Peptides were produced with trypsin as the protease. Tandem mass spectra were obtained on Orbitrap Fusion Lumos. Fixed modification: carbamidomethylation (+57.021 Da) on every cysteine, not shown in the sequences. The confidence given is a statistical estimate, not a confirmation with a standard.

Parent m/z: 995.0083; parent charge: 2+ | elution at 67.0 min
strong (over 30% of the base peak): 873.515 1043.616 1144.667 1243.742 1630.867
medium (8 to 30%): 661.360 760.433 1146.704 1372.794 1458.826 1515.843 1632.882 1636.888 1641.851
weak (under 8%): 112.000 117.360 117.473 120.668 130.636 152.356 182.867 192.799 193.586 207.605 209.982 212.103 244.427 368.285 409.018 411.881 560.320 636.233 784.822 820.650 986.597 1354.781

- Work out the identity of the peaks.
    560.320 y5+
  661.360 y6+ +T
  760.433 y7+ +V
  873.515 y8+ +I
  986.597 y9+ +I
  1043.616 y10+ +G
  1144.667 y11+ +T
  1243.742 y12+ +V
  1458.826 y14+ +SQ
  1515.843 y15+ +G
  1630.867 y16+ +D
  212.103 b2+ +NP
  1354.781 y13-NH3+

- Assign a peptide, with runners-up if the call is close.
  NPM[+15.9949]DGSQVTGIIVTGTINR
Estimated probability: 99%

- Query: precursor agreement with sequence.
  Calc. m/z 995.0071, error +1.2 ppm.

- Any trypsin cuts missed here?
  None present.